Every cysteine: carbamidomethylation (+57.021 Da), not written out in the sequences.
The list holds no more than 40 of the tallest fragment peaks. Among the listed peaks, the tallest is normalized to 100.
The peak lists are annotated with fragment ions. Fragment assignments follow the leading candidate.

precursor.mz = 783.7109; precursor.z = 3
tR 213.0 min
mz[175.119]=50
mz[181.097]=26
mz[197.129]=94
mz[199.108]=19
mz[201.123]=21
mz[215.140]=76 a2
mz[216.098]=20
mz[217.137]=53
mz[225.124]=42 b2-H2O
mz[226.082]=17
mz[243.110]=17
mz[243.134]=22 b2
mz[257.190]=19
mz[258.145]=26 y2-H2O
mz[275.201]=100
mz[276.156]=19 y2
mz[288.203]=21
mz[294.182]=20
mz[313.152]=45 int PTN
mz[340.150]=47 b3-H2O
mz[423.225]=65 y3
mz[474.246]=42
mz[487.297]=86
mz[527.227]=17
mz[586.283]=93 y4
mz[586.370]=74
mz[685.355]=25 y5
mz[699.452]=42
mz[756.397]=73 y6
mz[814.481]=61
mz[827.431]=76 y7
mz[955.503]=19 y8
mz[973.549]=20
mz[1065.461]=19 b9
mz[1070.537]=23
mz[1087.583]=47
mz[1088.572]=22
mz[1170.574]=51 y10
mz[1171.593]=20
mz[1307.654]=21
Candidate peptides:
- ELDPTNMTYITNQAAVYFEK via the M+1 peak, very likely
Chemical formula: C105H158N24O35S; Calculated mass: 2347.1042 Da; Protein: Stress-induced-phosphoprotein 1 (STIP1, P31948); Location: 253-272; Species: Homo sapiens; Neutral mass: 2348.111 Da (M+1 peak)

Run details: Taxonomy: Homo sapiens. Proteins were digested with trypsin. Tandem mass spectra were obtained by HCD.